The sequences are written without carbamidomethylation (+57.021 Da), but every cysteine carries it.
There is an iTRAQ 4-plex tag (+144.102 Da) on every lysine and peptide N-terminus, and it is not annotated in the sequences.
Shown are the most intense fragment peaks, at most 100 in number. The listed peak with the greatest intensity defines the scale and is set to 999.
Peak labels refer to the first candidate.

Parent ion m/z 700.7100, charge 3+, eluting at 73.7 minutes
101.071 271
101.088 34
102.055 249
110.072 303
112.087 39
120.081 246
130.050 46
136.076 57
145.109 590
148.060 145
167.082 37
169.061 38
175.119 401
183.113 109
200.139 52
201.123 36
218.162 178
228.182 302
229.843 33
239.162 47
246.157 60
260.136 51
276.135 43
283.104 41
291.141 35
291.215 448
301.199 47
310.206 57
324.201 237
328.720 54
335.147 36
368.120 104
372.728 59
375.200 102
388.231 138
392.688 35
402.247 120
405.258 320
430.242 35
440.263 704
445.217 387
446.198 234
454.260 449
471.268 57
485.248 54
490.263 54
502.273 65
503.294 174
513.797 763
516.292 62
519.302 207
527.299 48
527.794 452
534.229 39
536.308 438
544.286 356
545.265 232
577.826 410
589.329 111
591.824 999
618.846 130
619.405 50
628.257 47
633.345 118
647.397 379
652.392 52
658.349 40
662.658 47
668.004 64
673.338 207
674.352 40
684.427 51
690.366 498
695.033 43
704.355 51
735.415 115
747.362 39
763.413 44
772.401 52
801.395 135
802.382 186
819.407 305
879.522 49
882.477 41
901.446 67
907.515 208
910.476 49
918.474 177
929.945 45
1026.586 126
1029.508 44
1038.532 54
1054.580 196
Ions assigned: 291.215 is y1 +K; 405.258 is y2 +N; 519.302 is y3 +N; 633.345 is y4 +N; 690.366 is y5 +G; 819.407 is y6 +E; 918.474 is y7 +V; 485.248 is y11+++; 246.157 is b1 +T; 375.200 is b2 +E; 647.397 is b3 +K; 324.201 is b3++; 372.728 is b4++ +P; 907.515 is b5 +Y; 454.260 is b5++; 1054.580 is b6 +F; 527.794 is b6++; 591.824 is b7++ +Q; 388.231 is y2-NH3; 502.273 is y3-NH3; 673.338 is y5-NH3; 801.395 is y6-H2O; 802.382 is y6-NH3; 901.446 is y7-NH3; 1029.508 is y8-NH3; 218.162 is a1; 619.405 is a3; 879.522 is a5; 1026.586 is a6; 695.033 is prec-NH3+++; 276.135 is internal FQ; 402.247 is internal EK; 101.071 is Q immonium; 102.055 is E immonium; 120.081 is F immonium; 136.076 is Y immonium; 145.109 is cleaved tag
Peptide: TEKPYFQVEGNNNK (prob. 99%)
Precursor mass error: +3.3 ppm
Backbone bonds with an ion: 13 of 13
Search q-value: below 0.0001
Species: Mus musculus
Order not fixed by the main ion series: none

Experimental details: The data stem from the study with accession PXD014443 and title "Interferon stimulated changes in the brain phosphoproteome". The sample was prepared from Mus musculus. Urea/thiourea lysis, reduction/alkylation, trypsin digestion, 4-plex iTRAQ labelling, phosphopeptide enrichment into single, multi and non-phosphorylated pools, offline HILIC fractionation (10 fractions), DDA on Q Exactive Plus. Recorded for this sample: material: primary astrocytes; extract: singly phosphorylated peptides; fraction: 2. Protease: trypsin.